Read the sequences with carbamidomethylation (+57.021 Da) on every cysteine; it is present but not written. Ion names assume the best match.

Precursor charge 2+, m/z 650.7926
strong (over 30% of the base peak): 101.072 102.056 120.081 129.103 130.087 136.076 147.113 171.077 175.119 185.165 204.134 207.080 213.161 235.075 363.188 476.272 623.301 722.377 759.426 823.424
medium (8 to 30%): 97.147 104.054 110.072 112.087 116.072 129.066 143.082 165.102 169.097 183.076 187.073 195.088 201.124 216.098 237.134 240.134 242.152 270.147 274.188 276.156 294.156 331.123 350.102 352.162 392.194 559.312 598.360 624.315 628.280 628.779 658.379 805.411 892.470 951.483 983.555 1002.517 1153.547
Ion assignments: 147.11 y1 +K, 276.16 y2 +E, 363.19 y3 +S, 476.27 y4 +L, 722.38 y6 +VM[Oxidation], 823.42 y7 +T, 951.48 y8 +Q, 1153.55 y10 +SD, 235.08 b2 +M[Oxidation]S, 350.10 b3 +D, 129.10 y1-H2O, 130.09 y1-NH3, 559.31 y5-CH4SO, 658.38 y6-CH4SO, 759.43 y7-CH4SO, 805.41 y7-H2O, 1002.52 y9-CH4SO, 171.08 b2-CH4SO, 207.08 a2, 201.12 int(TV), 331.12 int(SDQ), 101.07 imm Q, 102.06 imm E, 104.05 imm M
Best candidate: M[Oxidation]SDQTVM[Oxidation]LSEK [confident, 99%]
Mods: oxidation on M1 and oxidation on M7; Molecular formula: C51H89N13O22S2; Calculated mass: 1299.5687 Da; Precursor mass error: +1.5 ppm; Matched intensity: 55%; Cleavages seen: 9 of 10; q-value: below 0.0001; Order taken from the database: V6-M7

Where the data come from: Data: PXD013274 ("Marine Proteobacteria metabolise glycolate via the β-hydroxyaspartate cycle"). The sample material stems from Paracoccus denitrificans PD1222. Recorded for this sample: strain: PD1222; material: cells; time: mid-exponential phase; extract: SDS lysate, tryptic peptides (SP3). For digestion, trypsin was used. The instrument used was Q Exactive.